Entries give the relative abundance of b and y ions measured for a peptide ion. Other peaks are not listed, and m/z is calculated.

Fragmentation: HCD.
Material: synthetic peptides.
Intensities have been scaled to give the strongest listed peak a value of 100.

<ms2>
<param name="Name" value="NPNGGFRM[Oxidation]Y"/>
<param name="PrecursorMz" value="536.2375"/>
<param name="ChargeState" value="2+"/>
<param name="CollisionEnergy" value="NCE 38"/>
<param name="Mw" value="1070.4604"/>
<peakList>
<ion mz="182.081" intensity="37" label="y1"/>
<ion mz="212.103" intensity="53" label="b2"/>
<ion mz="326.146" intensity="8" label="b3"/>
<ion mz="329.117" intensity="12" label="y2"/>
<ion mz="383.167" intensity="2" label="b4"/>
<ion mz="479.216" intensity="27" label="y8^2+"/>
<ion mz="485.218" intensity="35" label="y3"/>
<ion mz="632.286" intensity="29" label="y4"/>
<ion mz="689.308" intensity="33" label="y5"/>
<ion mz="746.329" intensity="100" label="y6"/>
<ion mz="860.372" intensity="65" label="y7"/>
</peakList>
</ms2>

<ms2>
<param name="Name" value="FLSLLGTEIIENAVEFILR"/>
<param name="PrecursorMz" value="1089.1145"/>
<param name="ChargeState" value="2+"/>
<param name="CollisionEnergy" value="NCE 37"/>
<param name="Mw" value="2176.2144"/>
<peakList>
<ion mz="175.119" intensity="27" label="y1"/>
<ion mz="261.160" intensity="53" label="b2"/>
<ion mz="288.203" intensity="11" label="y2"/>
<ion mz="348.192" intensity="53" label="b3"/>
<ion mz="401.287" intensity="11" label="y3"/>
<ion mz="461.276" intensity="12" label="b4"/>
<ion mz="548.355" intensity="36" label="y4"/>
<ion mz="677.398" intensity="16" label="y5"/>
<ion mz="776.466" intensity="12" label="y6"/>
<ion mz="847.504" intensity="18" label="y7"/>
<ion mz="961.547" intensity="44" label="y8"/>
<ion mz="1090.589" intensity="49" label="y9"/>
<ion mz="1203.673" intensity="75" label="y10"/>
<ion mz="1316.757" intensity="54" label="y11"/>
<ion mz="1445.800" intensity="37" label="y12"/>
<ion mz="1546.848" intensity="26" label="y13"/>
<ion mz="1603.869" intensity="100" label="y14"/>
<ion mz="1716.953" intensity="27" label="y15"/>
<ion mz="1917.069" intensity="4" label="y17"/>
</peakList>
</ms2>

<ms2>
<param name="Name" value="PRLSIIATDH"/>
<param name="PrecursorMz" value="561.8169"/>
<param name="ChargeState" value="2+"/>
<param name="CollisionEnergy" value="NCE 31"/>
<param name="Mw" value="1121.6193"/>
<peakList>
<ion mz="156.077" intensity="100" label="y1"/>
<ion mz="254.161" intensity="4" label="b2"/>
<ion mz="271.104" intensity="21" label="y2"/>
<ion mz="372.151" intensity="12" label="y3"/>
<ion mz="376.245" intensity="1" label="b7^2+"/>
<ion mz="443.188" intensity="10" label="y4"/>
<ion mz="484.282" intensity="2" label="b9^2+"/>
<ion mz="513.291" intensity="2" label="y9^2+"/>
<ion mz="556.273" intensity="4" label="y5"/>
<ion mz="567.361" intensity="7" label="b5"/>
<ion mz="669.357" intensity="1" label="y6"/>
<ion mz="680.445" intensity="15" label="b6"/>
<ion mz="751.482" intensity="13" label="b7"/>
<ion mz="756.389" intensity="2" label="y7"/>
<ion mz="852.530" intensity="7" label="b8"/>
<ion mz="869.473" intensity="4" label="y8"/>
<ion mz="967.557" intensity="58" label="b9"/>
</peakList>
</ms2>

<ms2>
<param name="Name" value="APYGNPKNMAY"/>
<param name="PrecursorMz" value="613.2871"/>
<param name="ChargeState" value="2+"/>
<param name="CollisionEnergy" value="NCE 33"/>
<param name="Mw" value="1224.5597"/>
<peakList>
<ion mz="169.097" intensity="51" label="b2"/>
<ion mz="182.081" intensity="100" label="y1"/>
<ion mz="253.118" intensity="29" label="y2"/>
<ion mz="332.160" intensity="11" label="b3"/>
<ion mz="364.690" intensity="3" label="b7^2+"/>
<ion mz="389.182" intensity="12" label="b4"/>
<ion mz="421.711" intensity="8" label="b8^2+"/>
<ion mz="487.232" intensity="15" label="b9^2+"/>
<ion mz="503.225" intensity="34" label="b5"/>
<ion mz="522.750" intensity="9" label="b10^2+"/>
<ion mz="529.242" intensity="3" label="y9^2+"/>
<ion mz="577.769" intensity="23" label="y10^2+"/>
<ion mz="626.297" intensity="6" label="y5"/>
<ion mz="723.349" intensity="55" label="y6"/>
<ion mz="728.373" intensity="18" label="b7"/>
<ion mz="837.392" intensity="7" label="y7"/>
<ion mz="894.414" intensity="31" label="y8"/>
<ion mz="973.456" intensity="30" label="b9"/>
<ion mz="1044.493" intensity="25" label="b10"/>
<ion mz="1057.477" intensity="28" label="y9"/>
</peakList>
</ms2>

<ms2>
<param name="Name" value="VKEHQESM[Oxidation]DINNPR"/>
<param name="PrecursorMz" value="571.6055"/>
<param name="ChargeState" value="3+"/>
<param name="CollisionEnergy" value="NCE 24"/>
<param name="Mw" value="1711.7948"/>
<peakList>
<ion mz="228.171" intensity="8" label="b2"/>
<ion mz="272.172" intensity="20" label="y2"/>
<ion mz="376.190" intensity="16" label="b6^2+"/>
<ion mz="386.215" intensity="16" label="y3"/>
<ion mz="419.706" intensity="16" label="b7^2+"/>
<ion mz="438.206" intensity="12" label="y7^2+"/>
<ion mz="481.722" intensity="12" label="y8^2+"/>
<ion mz="493.224" intensity="36" label="b8^2+"/>
<ion mz="494.272" intensity="20" label="b4"/>
<ion mz="500.258" intensity="100" label="y4"/>
<ion mz="546.243" intensity="4" label="y9^2+"/>
<ion mz="550.737" intensity="84" label="b9^2+"/>
<ion mz="607.280" intensity="52" label="b10^2+"/>
<ion mz="610.272" intensity="16" label="y10^2+"/>
<ion mz="613.342" intensity="32" label="y5"/>
<ion mz="622.331" intensity="8" label="b5"/>
<ion mz="664.301" intensity="12" label="b11^2+"/>
<ion mz="678.802" intensity="12" label="y11^2+"/>
<ion mz="721.322" intensity="12" label="b12^2+"/>
<ion mz="728.369" intensity="48" label="y6"/>
<ion mz="743.323" intensity="44" label="y12^2+"/>
<ion mz="751.373" intensity="12" label="b6"/>
<ion mz="807.370" intensity="20" label="y13^2+"/>
<ion mz="838.405" intensity="4" label="b7"/>
<ion mz="875.404" intensity="8" label="y7"/>
<ion mz="962.436" intensity="8" label="y8"/>
<ion mz="1100.468" intensity="4" label="b9"/>
</peakList>
</ms2>

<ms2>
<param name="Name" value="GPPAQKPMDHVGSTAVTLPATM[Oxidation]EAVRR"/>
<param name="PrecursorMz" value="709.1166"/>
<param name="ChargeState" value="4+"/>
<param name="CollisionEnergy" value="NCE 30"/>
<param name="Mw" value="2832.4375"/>
<peakList>
<ion mz="155.081" intensity="40" label="b2"/>
<ion mz="175.119" intensity="9" label="y1"/>
<ion mz="252.134" intensity="9" label="b3"/>
<ion mz="323.171" intensity="6" label="b4"/>
<ion mz="451.230" intensity="9" label="b5"/>
<ion mz="523.774" intensity="3" label="y9^2+"/>
<ion mz="530.256" intensity="23" label="b10^2+"/>
<ion mz="579.790" intensity="20" label="b11^2+"/>
<ion mz="608.301" intensity="6" label="b12^2+"/>
<ion mz="630.840" intensity="6" label="y11^2+"/>
<ion mz="638.007" intensity="9" label="y18^3+"/>
<ion mz="680.374" intensity="11" label="y12^2+"/>
<ion mz="715.893" intensity="11" label="y13^2+"/>
<ion mz="737.859" intensity="6" label="b15^2+"/>
<ion mz="752.381" intensity="20" label="y21^3+"/>
<ion mz="766.417" intensity="6" label="y14^2+"/>
<ion mz="787.393" intensity="6" label="b16^2+"/>
<ion mz="795.079" intensity="14" label="y22^3+"/>
<ion mz="809.933" intensity="11" label="y15^2+"/>
<ion mz="837.765" intensity="6" label="y23^3+"/>
<ion mz="838.443" intensity="91" label="y16^2+"/>
<ion mz="861.444" intensity="17" label="y24^3+"/>
<ion mz="878.451" intensity="3" label="y7"/>
<ion mz="887.978" intensity="17" label="y17^2+"/>
<ion mz="893.795" intensity="77" label="y25^3+"/>
<ion mz="894.459" intensity="100" label="b18^2+"/>
<ion mz="922.445" intensity="6" label="b9"/>
<ion mz="956.507" intensity="11" label="y18^2+"/>
<ion mz="1059.504" intensity="6" label="b10"/>
<ion mz="1128.067" intensity="23" label="y21^2+"/>
</peakList>
</ms2>

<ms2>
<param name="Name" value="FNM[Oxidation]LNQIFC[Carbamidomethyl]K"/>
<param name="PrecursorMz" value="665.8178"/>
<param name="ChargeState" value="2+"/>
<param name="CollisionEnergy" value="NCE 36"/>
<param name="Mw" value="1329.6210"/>
<peakList>
<ion mz="147.113" intensity="36" label="y1"/>
<ion mz="262.119" intensity="43" label="b2"/>
<ion mz="307.143" intensity="100" label="y2"/>
<ion mz="409.154" intensity="30" label="b3"/>
<ion mz="454.212" intensity="73" label="y3"/>
<ion mz="522.238" intensity="6" label="b4"/>
<ion mz="567.296" intensity="29" label="y4"/>
<ion mz="636.281" intensity="4" label="b5"/>
<ion mz="695.354" intensity="12" label="y5"/>
<ion mz="764.340" intensity="4" label="b6"/>
<ion mz="809.397" intensity="33" label="y6"/>
<ion mz="922.482" intensity="20" label="y7"/>
<ion mz="1069.517" intensity="6" label="y8"/>
</peakList>
</ms2>

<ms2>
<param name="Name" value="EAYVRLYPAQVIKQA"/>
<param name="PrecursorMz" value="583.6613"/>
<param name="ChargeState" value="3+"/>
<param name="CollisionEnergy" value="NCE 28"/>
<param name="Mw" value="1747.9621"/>
<peakList>
<ion mz="201.087" intensity="46" label="b2"/>
<ion mz="218.114" intensity="41" label="y2"/>
<ion mz="279.684" intensity="13" label="y5^2+"/>
<ion mz="343.713" intensity="15" label="y6^2+"/>
<ion mz="346.208" intensity="78" label="y3"/>
<ion mz="364.150" intensity="9" label="b3"/>
<ion mz="427.758" intensity="98" label="y8^2+"/>
<ion mz="448.237" intensity="11" label="b7^2+"/>
<ion mz="459.293" intensity="96" label="y4"/>
<ion mz="496.764" intensity="15" label="b8^2+"/>
<ion mz="532.282" intensity="9" label="b9^2+"/>
<ion mz="558.361" intensity="100" label="y5"/>
<ion mz="565.832" intensity="7" label="y10^2+"/>
<ion mz="596.311" intensity="13" label="b10^2+"/>
<ion mz="619.320" intensity="9" label="b5"/>
<ion mz="643.883" intensity="22" label="y11^2+"/>
<ion mz="645.846" intensity="9" label="b11^2+"/>
<ion mz="686.420" intensity="80" label="y6"/>
<ion mz="693.417" intensity="24" label="y12^2+"/>
<ion mz="702.388" intensity="11" label="b12^2+"/>
<ion mz="732.404" intensity="26" label="b6"/>
<ion mz="757.457" intensity="26" label="y7"/>
<ion mz="766.435" intensity="20" label="b13^2+"/>
<ion mz="774.948" intensity="76" label="y13^2+"/>
<ion mz="810.467" intensity="30" label="y14^2+"/>
<ion mz="854.509" intensity="89" label="y8"/>
<ion mz="895.467" intensity="78" label="b7"/>
<ion mz="992.520" intensity="9" label="b8"/>
<ion mz="1063.557" intensity="26" label="b9"/>
<ion mz="1191.616" intensity="11" label="b10"/>
</peakList>
</ms2>

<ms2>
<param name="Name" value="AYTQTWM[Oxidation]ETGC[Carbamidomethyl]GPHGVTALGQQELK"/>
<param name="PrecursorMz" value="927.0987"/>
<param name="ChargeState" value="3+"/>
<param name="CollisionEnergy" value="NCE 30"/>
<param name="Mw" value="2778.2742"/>
<peakList>
<ion mz="147.113" intensity="27" label="y1"/>
<ion mz="235.108" intensity="84" label="b2"/>
<ion mz="260.197" intensity="35" label="y2"/>
<ion mz="336.155" intensity="38" label="b3"/>
<ion mz="389.239" intensity="11" label="y3"/>
<ion mz="464.214" intensity="8" label="b4"/>
<ion mz="517.298" intensity="16" label="y4"/>
<ion mz="565.262" intensity="19" label="b5"/>
<ion mz="640.852" intensity="11" label="y12^2+"/>
<ion mz="689.378" intensity="11" label="y13^2+"/>
<ion mz="702.378" intensity="43" label="y6"/>
<ion mz="717.889" intensity="14" label="y14^2+"/>
<ion mz="797.904" intensity="14" label="y15^2+"/>
<ion mz="815.462" intensity="22" label="y7"/>
<ion mz="826.415" intensity="51" label="y16^2+"/>
<ion mz="876.939" intensity="78" label="y17^2+"/>
<ion mz="886.499" intensity="24" label="y8"/>
<ion mz="941.460" intensity="86" label="y18^2+"/>
<ion mz="987.547" intensity="46" label="y9"/>
<ion mz="1014.977" intensity="100" label="y19^2+"/>
<ion mz="1086.615" intensity="11" label="y10"/>
<ion mz="1108.017" intensity="95" label="y20^2+"/>
<ion mz="1143.637" intensity="38" label="y11"/>
<ion mz="1158.541" intensity="78" label="y21^2+"/>
<ion mz="1222.570" intensity="11" label="y22^2+"/>
<ion mz="1273.094" intensity="11" label="y23^2+"/>
<ion mz="1280.696" intensity="8" label="y12"/>
<ion mz="1434.770" intensity="11" label="y14"/>
<ion mz="1594.801" intensity="5" label="y15"/>
<ion mz="1651.822" intensity="11" label="y16"/>
</peakList>
</ms2>

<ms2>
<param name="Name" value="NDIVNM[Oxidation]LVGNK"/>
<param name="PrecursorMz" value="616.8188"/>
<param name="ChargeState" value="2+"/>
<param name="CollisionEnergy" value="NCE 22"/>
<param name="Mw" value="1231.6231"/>
<peakList>
<ion mz="147.113" intensity="10" label="y1"/>
<ion mz="230.077" intensity="59" label="b2"/>
<ion mz="261.156" intensity="9" label="y2"/>
<ion mz="318.177" intensity="64" label="y3"/>
<ion mz="343.161" intensity="100" label="b3"/>
<ion mz="417.246" intensity="18" label="y4"/>
<ion mz="442.230" intensity="28" label="b4"/>
<ion mz="445.742" intensity="4" label="y8^2+"/>
<ion mz="502.284" intensity="19" label="y9^2+"/>
<ion mz="530.330" intensity="8" label="y5"/>
<ion mz="556.273" intensity="4" label="b5"/>
<ion mz="559.797" intensity="6" label="y10^2+"/>
<ion mz="677.365" intensity="9" label="y6"/>
<ion mz="703.308" intensity="5" label="b6"/>
<ion mz="791.408" intensity="77" label="y7"/>
<ion mz="816.392" intensity="8" label="b7"/>
<ion mz="890.476" intensity="100" label="y8"/>
<ion mz="915.460" intensity="16" label="b8"/>
<ion mz="972.482" intensity="3" label="b9"/>
<ion mz="1003.560" intensity="26" label="y9"/>
<ion mz="1086.525" intensity="4" label="b10"/>
<ion mz="1118.587" intensity="1" label="y10"/>
</peakList>
</ms2>